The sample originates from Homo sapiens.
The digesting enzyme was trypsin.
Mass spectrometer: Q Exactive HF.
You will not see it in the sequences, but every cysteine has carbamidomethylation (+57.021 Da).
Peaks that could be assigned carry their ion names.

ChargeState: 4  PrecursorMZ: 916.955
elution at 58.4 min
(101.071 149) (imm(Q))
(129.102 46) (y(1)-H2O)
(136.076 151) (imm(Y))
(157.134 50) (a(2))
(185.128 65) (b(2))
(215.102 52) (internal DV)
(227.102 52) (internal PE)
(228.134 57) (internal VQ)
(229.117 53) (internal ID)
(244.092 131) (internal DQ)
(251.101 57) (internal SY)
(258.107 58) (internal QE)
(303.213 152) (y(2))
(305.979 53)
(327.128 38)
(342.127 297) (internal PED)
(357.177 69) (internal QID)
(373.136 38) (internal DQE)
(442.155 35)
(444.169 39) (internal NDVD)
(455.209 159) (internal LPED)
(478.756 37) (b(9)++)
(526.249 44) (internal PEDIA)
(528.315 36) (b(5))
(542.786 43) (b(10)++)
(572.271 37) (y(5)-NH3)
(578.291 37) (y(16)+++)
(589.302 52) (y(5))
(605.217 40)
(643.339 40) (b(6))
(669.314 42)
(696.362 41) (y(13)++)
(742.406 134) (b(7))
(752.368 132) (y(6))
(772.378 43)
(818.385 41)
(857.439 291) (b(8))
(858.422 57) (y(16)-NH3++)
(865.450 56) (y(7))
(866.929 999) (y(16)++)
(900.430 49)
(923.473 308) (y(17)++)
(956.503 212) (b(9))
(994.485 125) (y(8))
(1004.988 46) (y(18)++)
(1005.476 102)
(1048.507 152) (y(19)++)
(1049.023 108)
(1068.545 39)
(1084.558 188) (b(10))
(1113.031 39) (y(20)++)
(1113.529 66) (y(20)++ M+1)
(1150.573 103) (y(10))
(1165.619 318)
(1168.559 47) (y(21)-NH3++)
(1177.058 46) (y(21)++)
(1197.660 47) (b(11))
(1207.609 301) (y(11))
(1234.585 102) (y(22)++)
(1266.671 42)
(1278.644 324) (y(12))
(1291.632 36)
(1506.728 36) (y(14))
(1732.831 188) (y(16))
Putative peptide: IATKNDVDVQIDQESYLPEDIAGGVEIYNGDRK
Estimated confidence: secure, 99%
PTMs: none | Intensity explained: 86% | Bond coverage: 24 of 32 | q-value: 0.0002 | From protein: V-type proton ATPase subunit E 1 (ATP6V1E1, P36543) | Residues: 157-189 | Organism: Homo sapiens | Measured neutral mass: 3663.791 Da